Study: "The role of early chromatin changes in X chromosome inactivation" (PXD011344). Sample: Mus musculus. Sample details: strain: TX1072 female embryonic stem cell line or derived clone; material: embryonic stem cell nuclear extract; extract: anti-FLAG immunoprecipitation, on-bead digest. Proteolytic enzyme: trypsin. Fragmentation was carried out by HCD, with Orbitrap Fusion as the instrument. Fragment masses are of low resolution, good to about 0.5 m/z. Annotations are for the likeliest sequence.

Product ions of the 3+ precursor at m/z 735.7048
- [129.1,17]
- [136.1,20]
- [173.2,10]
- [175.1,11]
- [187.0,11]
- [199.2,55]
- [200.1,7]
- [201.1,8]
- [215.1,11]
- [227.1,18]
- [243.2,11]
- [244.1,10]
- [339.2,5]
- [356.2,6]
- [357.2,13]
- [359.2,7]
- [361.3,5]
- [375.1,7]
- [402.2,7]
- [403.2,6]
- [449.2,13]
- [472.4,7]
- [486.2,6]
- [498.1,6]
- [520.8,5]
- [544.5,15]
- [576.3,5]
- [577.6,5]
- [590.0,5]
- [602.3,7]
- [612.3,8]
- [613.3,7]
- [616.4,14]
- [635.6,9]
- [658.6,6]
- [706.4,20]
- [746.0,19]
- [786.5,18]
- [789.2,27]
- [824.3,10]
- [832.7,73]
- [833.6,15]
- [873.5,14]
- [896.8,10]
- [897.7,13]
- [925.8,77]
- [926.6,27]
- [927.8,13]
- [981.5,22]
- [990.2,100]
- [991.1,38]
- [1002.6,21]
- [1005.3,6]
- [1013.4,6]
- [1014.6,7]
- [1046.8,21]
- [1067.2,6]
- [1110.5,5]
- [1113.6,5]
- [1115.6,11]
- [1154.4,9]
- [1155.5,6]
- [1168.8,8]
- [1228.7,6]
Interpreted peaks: 175.1 = y1 +R, 402.2 = y3 +LN, 544.5 = y9 2+, 658.6 = y11 2+ +LD, 789.2 = y14 2+ +SSS, 832.7 = y15 2+ +S, 896.8 = y16 2+ +E, 925.8 = y17 2+ +G, 990.2 = y18 2+ +E, 1046.8 = y19 2+ +L, 227.1 = b2 +LL, 356.2 = b3 +E, 199.2 = a2
Top candidate: LLEGESSSSLDEAIRTDLNR
How sure: near certain
Formula: C90H153N27O37; Theoretical neutral mass: 2204.0921 Da; Explained intensity: 44%; Bonds covered: 10 of 19; Protein: Growth hormone-regulated TBC protein 1 (Grtp1, Q9D3N8); Position in protein: 104-123; Organism: Mus musculus; Order not fixed by the main ion series: L10-D11, E12-D17, L18-N19